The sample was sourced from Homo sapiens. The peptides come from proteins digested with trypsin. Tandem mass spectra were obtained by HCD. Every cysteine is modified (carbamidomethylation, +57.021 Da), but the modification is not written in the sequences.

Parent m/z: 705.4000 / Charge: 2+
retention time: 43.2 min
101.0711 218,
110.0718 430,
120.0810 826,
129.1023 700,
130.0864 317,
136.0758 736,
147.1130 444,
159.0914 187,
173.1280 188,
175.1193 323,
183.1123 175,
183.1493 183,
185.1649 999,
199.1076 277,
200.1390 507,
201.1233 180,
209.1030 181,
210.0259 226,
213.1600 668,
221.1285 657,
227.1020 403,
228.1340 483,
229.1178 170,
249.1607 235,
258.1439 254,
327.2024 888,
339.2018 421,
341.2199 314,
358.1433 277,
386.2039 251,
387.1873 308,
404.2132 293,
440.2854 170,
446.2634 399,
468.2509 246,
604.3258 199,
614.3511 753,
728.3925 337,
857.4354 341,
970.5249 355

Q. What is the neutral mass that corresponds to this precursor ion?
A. Subtract 1.00728 from the m/z and multiply the result by 2: 1408.785 Da.

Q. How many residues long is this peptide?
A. A total of 12 residues.

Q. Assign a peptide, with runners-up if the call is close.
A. {"VLNLLENPIQEK": 0.90}

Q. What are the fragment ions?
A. 147.1130 [y1] | 404.2132 [y3] | 614.3511 [y5] | 728.3925 [y6] | 857.4354 [y7] | 970.5249 [y8] | 213.1600 [b2] | 327.2024 [b3] | 440.2854 [b4] | 129.1023 [y1-H2O] | 130.0864 [y1-NH3] | 258.1439 [y2-H2O] | 386.2039 [y3-H2O] | 387.1873 [y3-NH3] | 185.1649 [a2] | 200.1390 [LN-CO internal] | 228.1340 [LN internal] | 339.2018 [PIQ internal] | 341.2199 [LNL internal] | 101.0711 [Imm-Q]

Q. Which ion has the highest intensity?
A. m/z 185.1649: a2, the first 2 residues (VL), charge 1+, minus CO.